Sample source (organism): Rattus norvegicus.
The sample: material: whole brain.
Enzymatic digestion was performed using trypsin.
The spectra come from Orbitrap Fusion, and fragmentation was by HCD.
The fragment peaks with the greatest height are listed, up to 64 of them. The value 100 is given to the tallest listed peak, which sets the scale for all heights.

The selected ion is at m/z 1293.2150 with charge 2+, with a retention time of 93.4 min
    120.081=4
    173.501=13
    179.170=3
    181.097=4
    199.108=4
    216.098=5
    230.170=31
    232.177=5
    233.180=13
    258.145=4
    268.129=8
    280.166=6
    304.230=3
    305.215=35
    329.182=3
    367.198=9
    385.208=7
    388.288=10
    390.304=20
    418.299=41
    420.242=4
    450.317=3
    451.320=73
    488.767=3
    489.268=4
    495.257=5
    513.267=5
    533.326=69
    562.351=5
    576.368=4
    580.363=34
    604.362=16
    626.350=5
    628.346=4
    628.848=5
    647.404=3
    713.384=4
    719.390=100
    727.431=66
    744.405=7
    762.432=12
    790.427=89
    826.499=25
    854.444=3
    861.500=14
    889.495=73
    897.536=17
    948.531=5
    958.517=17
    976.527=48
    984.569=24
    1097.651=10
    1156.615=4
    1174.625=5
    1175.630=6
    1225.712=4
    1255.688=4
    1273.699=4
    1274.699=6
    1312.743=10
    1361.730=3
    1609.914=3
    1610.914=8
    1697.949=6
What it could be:
#1 (tmtpro)-LDADAVSPTVSQLSAVFEK(tmtpro) (prob. 99%)
Intensity explained: 84%
Precursor neutral mass: 2584.415 Da
Fragment annotation:
    120.081=4 <Imm-F>
    173.501=13 <?>
    179.170=3 <?>
    181.097=4 <int. PT-H2O>
    199.108=4 <int. PT>
    216.098=5 <int. SQ>
    230.170=31 <?>
    232.177=5 <?>
    233.180=13 <?>
    258.145=4 <int. AVS>
    268.129=8 <?>
    280.166=6 <?>
    304.230=3 <?>
    305.215=35 <whole tag>
    329.182=3 <int. SQL>
    367.198=9 <?>
    385.208=7 <int. VSPT>
    388.288=10 <?>
    390.304=20 <a1>
    418.299=41 <b1>
    420.242=4 <?>
    450.317=3 <?>
    451.320=73 <y1>
    488.767=3 <?>
    489.268=4 <?>
    495.257=5 <?>
    513.267=5 <int. PTVSQ>
    533.326=69 <b2>
    562.351=5 <y2-H2O>
    576.368=4 <a3>
    580.363=34 <y2>
    604.362=16 <b3>
    626.350=5 <int. PTVSQL>
    628.346=4 <?>
    628.848=5 <?>
    647.404=3 <?>
    713.384=4 <?>
    719.390=100 <b4>
    727.431=66 <y3>
    744.405=7 <?>
    762.432=12 <a5>
    790.427=89 <b5>
    826.499=25 <y4>
    854.444=3 <?>
    861.500=14 <a6>
    889.495=73 <b6>
    897.536=17 <y5>
    948.531=5 <a7>
    958.517=17 <b7-H2O>
    976.527=48 <b7>
    984.569=24 <y6>
    1097.651=10 <y7>
    1156.615=4 <b9-H2O>
    1174.625=5 <b9>
    1175.630=6 <b9 isotope>
    1225.712=4 <y8>
    1255.688=4 <b10-H2O>
    1273.699=4 <b10>
    1274.699=6 <b10 isotope>
    1312.743=10 <y9>
    1361.730=3 <?>
    1609.914=3 <y12>
    1610.914=8 <?>
    1697.949=6 <?>